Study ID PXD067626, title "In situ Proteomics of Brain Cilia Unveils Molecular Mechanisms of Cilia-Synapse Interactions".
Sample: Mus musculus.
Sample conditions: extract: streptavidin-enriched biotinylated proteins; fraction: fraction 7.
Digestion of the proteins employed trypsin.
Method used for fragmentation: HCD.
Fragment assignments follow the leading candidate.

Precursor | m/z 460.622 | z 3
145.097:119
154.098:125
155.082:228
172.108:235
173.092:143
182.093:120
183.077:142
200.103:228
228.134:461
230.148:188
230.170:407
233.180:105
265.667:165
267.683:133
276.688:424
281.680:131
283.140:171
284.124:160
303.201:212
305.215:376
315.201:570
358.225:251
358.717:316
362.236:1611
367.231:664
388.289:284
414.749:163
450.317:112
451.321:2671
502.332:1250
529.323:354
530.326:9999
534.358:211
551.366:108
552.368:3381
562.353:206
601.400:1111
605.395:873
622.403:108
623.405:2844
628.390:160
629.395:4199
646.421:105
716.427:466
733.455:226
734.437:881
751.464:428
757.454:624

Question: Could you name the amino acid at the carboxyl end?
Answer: K (lysine).

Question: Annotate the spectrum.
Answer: AT-CO internal at 145.097; AT-H2O internal at 155.082; QA-CO internal at 172.108; AT internal at 173.092; QA internal at 200.103; VQ internal at 228.134; y(2)-H2O(2+) at 267.683; y(2)(2+) at 276.688; y(3)-H2O(2+) at 303.201; whole tag at 305.215; b(1) at 362.236; y(4)-H2O(2+) at 367.231; y(1) at 451.321; a(3) at 502.332; b(3) at 530.326; y(2)-H2O at 534.358; y(2) at 552.368; a(4) at 601.400; y(3)-H2O at 605.395; y(3) at 623.405; b(4) at 629.395; y(4)-H2O at 733.455; y(4)-NH3 at 734.437; y(4) at 751.464; b(5) at 757.454

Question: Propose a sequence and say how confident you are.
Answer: (tmtpro)-GPAVQATK(tmtpro) (prob. 99%)

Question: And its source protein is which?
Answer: Unconventional myosin-VI (Myo6, Q64331), residues 1037 to 1044.

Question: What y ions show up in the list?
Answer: y1, y2, y3 and y4.

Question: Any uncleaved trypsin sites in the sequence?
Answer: None present.

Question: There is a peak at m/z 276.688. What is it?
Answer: m/z 276.688 represents y(2)(2+), namely the last 2 residues (TK), charge 2+.